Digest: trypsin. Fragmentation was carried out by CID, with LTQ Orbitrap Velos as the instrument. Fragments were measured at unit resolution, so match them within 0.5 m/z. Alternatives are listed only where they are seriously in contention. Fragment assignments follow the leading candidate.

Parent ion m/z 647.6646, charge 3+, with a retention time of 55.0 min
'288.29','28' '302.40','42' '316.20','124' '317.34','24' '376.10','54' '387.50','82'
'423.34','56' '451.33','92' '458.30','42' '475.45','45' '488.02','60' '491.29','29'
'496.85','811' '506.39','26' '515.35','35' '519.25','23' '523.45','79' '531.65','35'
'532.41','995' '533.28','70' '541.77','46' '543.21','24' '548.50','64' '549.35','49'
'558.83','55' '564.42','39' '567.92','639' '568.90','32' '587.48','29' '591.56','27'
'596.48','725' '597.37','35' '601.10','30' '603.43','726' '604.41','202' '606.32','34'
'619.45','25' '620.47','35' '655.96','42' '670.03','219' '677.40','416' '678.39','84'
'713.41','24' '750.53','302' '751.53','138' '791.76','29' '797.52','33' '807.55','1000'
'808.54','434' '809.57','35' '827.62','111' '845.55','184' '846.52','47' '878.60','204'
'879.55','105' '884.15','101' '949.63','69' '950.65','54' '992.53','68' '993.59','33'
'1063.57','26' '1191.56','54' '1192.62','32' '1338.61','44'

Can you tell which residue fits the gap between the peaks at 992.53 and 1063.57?
The match is alanine (A): gap 71.04, residue mass 71.04.

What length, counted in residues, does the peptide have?
Number of residues: 16.

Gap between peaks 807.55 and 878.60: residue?
The residue matching the gap of 71.05 is alanine (A), residue mass 71.04.

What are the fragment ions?
ion	m/z
y(2)	288.29
y(4)	506.39
y(5)	603.43
y(5)²⁺	302.40
y(6)	750.53
y(7)	807.55
y(8)	878.60
y(9)	949.63
y(9)²⁺	475.45
b(2)	491.29
b(3)	606.32
b(4)	677.40
b(6)	845.55
b(7)	992.53
b(7)²⁺	496.85
b(8)	1063.57
b(8)²⁺	532.41
b(9)²⁺	567.92
b(10)	1191.56
b(10)²⁺	596.48
b(11)	1338.61
b(11)²⁺	670.03
b(14)²⁺	827.62
b(15)²⁺	884.15
b(8)-H2O²⁺	523.45
b(9)-H2O²⁺	558.83
b(10)-H2O²⁺	587.48
y(5) isotope	604.41
b(4) isotope	678.39
y(6) isotope	751.53
y(7) isotope	808.54
b(6) isotope	846.52
y(8) isotope	879.55
y(9) isotope	950.65
b(7) isotope	993.59
b(10) isotope	1192.62

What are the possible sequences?
[iTRAQ8plex]-ADDAPAM[Oxidation]AAGFPFALR (high, 99%)

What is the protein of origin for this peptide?
CCAAT/enhancer-binding protein beta (Cebpb, P21272, Rattus norvegicus), residues 147 to 162.

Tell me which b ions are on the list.
b2, b3, b4, b6, b7, b8, b9, b10, b11, b14 and b15.